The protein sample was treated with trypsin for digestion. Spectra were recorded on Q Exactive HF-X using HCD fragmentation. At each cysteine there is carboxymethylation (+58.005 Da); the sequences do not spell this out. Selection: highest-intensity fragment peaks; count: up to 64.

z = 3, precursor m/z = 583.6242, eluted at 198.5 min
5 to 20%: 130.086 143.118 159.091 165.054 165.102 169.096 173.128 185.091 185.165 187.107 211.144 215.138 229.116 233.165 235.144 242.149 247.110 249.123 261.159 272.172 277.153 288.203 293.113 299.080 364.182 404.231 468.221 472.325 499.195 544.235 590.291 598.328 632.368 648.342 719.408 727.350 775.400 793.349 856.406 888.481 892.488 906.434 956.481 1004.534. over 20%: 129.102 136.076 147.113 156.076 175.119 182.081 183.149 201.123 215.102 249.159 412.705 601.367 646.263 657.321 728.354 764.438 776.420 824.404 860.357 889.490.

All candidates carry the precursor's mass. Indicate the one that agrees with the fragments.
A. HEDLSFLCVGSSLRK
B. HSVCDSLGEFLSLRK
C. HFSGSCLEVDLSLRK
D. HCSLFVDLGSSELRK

D, i.e. HCSLFVDLGSSELRK. Number of matched b and y ions: 1 for A, 1 for B, 1 for C and 9 for D.

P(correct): 0.99
Peak labels: {"129.102": "y1-H2O", "130.086": "y1-NH3", "147.113": "y1", "299.080": "b2", "499.195": "b4", "632.368": "y5", "646.263": "b5", "719.408": "y6", "776.420": "y7", "860.357": "b7", "1004.534": "y9"}